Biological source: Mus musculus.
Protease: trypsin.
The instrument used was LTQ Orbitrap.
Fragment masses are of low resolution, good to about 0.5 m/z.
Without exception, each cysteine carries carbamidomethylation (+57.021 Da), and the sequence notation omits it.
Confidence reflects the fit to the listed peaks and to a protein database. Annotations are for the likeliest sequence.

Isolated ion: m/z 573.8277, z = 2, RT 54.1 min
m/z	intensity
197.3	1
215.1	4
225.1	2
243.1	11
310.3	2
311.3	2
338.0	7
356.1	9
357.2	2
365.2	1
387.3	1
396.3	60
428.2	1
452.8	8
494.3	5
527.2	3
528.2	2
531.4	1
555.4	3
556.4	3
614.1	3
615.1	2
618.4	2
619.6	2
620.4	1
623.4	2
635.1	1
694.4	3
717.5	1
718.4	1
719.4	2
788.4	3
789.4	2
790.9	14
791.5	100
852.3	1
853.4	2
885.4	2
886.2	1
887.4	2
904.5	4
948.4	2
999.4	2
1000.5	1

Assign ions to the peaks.
a2 = 215.1; b2 = 243.1; b3 = 356.1; b3 iso1 = 357.2; y7++ = 396.3; y8++ = 452.8; y4 = 494.3; y5 = 623.4; y6 = 694.4; y7 = 791.5; y8 = 904.5

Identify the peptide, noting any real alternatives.
* ELIPAEEALR[+6.0201] (secure, 99%)

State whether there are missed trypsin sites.
Missed sites: 0.

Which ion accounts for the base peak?
m/z: 791.5 | Ion: y7 | Description: the last 7 residues (PAEEALR), charge 1+

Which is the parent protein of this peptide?
Plectin (Plec, Q9QXS1), residues 3933 to 3942.